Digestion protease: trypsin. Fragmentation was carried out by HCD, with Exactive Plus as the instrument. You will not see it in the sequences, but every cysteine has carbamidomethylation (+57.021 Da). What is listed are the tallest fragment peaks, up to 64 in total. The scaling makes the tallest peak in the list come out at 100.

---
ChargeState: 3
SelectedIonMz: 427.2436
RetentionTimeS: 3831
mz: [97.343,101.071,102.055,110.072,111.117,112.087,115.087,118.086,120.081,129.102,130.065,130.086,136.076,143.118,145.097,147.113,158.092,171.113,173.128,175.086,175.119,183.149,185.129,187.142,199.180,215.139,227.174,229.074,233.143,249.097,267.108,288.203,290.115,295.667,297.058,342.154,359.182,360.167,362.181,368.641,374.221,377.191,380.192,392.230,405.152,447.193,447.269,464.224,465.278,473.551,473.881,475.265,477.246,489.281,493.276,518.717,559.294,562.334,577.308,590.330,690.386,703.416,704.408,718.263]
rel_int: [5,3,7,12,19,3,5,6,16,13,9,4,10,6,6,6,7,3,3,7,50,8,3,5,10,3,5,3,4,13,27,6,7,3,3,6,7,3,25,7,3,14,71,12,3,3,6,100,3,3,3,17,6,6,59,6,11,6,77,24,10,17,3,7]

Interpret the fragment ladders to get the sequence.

Neutral precursor mass: 1278.709 Da, from m/z 427.2436 at charge 3+.

The y series is read from the C-terminus and starts from water plus a proton (19.018):
y1 175.119: +156.101 = R
y 377.191: +202.072 = tentatively A + M, or D + S, order unknown
y 464.224: +87.033 = S
y 577.308: +113.084 = L/I
y 690.386: +113.078 = L/I
From the end of the y ladder to the whole peptide (MH+): 589.33 = residues left unassigned

b ions in order from the N-terminus, measured from a proton (1.007):
b2 267.108: +266.101 = tentatively E + H, order unknown
b3 380.192: +113.084 = L/I
b4 493.276: +113.084 = L/I
b5 590.330: +97.054 = P
b6 703.416: +113.086 = L/I

Result: {266.101}LLPLLS{202.072}R, incomplete where a mass is shown. Read L as L or I.

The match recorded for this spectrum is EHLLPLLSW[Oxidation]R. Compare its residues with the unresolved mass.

266.101 = EH (calculated 266.102)
202.072 = W[Oxidation] (calculated 202.074)
The peptide's calculated mass is 1278.708 Da.

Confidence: probable, 90%
Peak labels:
175.119 y1 +R
377.191 y2 +W[Oxidation]
464.224 y3 +S
577.308 y4 +L
690.386 y5 +L
267.108 b2 +EH
380.192 b3 +L
493.276 b4 +L
590.330 b5 +P
295.667 b5 2+
703.416 b6 +L
158.092 y1-NH3
359.182 y2-H2O
360.167 y2-NH3
447.193 y3-NH3
559.294 y4-H2O
249.097 b2-H2O
362.181 b3-H2O
475.265 b4-H2O
102.055 a1
465.278 a4
562.334 a5
199.180 int. LL-CO
227.174 int. LL
290.115 int. SW[Oxidation]
110.072 immonium H
112.087 immonium R-NH3